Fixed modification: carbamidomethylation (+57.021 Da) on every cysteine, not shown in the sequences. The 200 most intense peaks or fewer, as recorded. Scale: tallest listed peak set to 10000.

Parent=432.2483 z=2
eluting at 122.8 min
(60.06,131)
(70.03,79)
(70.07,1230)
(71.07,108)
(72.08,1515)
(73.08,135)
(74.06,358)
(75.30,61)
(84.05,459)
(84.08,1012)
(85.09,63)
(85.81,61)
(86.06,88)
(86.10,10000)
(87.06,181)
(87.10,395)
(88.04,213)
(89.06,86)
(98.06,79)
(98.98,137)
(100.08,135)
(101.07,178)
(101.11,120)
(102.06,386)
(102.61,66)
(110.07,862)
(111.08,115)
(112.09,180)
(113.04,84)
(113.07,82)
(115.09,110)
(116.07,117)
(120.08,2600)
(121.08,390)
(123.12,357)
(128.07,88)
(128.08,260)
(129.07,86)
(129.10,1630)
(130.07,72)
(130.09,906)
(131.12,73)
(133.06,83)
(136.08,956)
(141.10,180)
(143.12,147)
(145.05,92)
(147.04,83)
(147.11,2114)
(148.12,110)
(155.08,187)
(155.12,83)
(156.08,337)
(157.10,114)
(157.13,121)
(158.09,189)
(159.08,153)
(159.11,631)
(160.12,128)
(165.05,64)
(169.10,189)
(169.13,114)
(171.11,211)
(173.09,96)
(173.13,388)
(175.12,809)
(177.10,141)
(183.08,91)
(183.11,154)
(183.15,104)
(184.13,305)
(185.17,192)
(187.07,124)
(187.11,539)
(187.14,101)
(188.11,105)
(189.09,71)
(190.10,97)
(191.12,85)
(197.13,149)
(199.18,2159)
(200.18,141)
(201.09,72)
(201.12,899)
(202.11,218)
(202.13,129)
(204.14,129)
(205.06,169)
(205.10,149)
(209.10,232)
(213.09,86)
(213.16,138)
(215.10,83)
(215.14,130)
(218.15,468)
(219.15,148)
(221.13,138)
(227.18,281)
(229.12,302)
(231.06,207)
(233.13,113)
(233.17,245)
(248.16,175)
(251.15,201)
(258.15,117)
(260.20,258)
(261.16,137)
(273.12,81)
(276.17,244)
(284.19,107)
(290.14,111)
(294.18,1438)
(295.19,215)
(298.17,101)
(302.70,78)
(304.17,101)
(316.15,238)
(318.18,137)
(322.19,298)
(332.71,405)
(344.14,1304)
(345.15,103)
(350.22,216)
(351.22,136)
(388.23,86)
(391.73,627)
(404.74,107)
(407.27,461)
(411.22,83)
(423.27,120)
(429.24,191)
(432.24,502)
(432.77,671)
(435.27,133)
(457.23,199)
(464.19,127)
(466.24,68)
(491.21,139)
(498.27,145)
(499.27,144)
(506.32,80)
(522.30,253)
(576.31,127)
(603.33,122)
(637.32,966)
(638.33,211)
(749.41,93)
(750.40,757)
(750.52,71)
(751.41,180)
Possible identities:
- LLDDLFK (0.50)
- ILDDLFK (0.50)
I/L variants: identical fragment masses.
Observed mass: 862.482 Da
Assignments (best match): 86.10 imm(L/I), 120.08 imm(F), 199.18 a2, 147.11 y1, 129.10 y1-H2O, 294.18 y2, 344.14 LDD internal, 84.08 imm(K-NH3), 637.32 y5, 130.09 y1-NH3, 201.12 LD-CO internal, 750.40 y6, 407.27 y3, 87.10 imm(L/I) M+1, 121.08 imm(F) M+1, 229.12 LD internal, 227.18 b2, 233.17 LF-CO internal, 276.17 y2-H2O, 295.19 y2 M+1, 88.04 imm(D), 638.33 y5 M+1, 231.06 DD internal, 457.23 b4, 751.41 y6 M+1, 200.18 a2 M+1, 491.21 DDLF internal, 261.16 LF internal, 202.13 LD-CO internal M+1, 101.11 imm(K), 148.12 y1 M+1, 345.15 LDD internal M+1, 85.09 imm(K-NH3) M+1

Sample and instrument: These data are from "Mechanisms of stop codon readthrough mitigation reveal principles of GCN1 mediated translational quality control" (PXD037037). The study's record names Caenorhabditis elegans and Homo sapiens. Enzyme used for proteolysis: trypsin. MS/MS on Q Exactive HF, fragmentation by HCD.